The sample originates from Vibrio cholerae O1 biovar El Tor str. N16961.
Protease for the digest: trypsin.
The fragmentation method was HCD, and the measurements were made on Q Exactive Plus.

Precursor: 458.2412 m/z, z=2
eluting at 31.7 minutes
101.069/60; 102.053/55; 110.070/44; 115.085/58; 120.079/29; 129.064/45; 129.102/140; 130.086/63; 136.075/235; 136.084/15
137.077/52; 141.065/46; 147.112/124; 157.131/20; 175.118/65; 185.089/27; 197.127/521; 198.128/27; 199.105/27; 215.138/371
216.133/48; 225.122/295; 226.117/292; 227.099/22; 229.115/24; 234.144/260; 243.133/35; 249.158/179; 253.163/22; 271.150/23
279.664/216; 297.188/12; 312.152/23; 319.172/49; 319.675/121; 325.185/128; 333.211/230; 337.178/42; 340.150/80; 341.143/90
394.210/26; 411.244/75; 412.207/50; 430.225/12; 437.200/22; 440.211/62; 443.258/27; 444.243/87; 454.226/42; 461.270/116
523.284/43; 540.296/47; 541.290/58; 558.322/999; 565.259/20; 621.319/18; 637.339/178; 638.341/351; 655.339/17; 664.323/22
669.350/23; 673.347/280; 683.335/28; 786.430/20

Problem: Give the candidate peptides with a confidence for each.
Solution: ELDPQVSK
Match confidence: 0.99

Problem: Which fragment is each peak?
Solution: 558.322 is y5+, 215.138 is a2+, 225.122 is b2-H2O+, 226.117 is int PQ, 673.347 is y6+, 234.144 is y2+, 333.211 is y3+, 279.664 is y5++, 129.102 is y1-H2O+, 325.185 is int PQV, 147.112 is y1+, 461.270 is y4+, 341.143 is int DPQ, 444.243 is y4-NH3+, 340.150 is b3-H2O+, 130.086 is y1-NH3+, 440.211 is int DPQV, 101.069 is imm Q, 541.290 is y5-NH3+, 102.053 is a1+, 216.133 is y2-H2O+, 337.178 is y6++, 454.226 is int LDPQ, 243.133 is b2+, 443.258 is y4-H2O+, 229.115 is int LD, 271.150 is y5-NH3++, 437.200 is b4-H2O+, 664.323 is b6-H2O+, 786.430 is y7+, 565.259 is b5-H2O+, 655.339 is y6-H2O+

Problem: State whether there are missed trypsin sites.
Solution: No, none.

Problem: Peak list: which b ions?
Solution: b2.

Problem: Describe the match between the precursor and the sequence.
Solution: A theoretical m/z of 458.2427 puts the error at -3.3 ppm.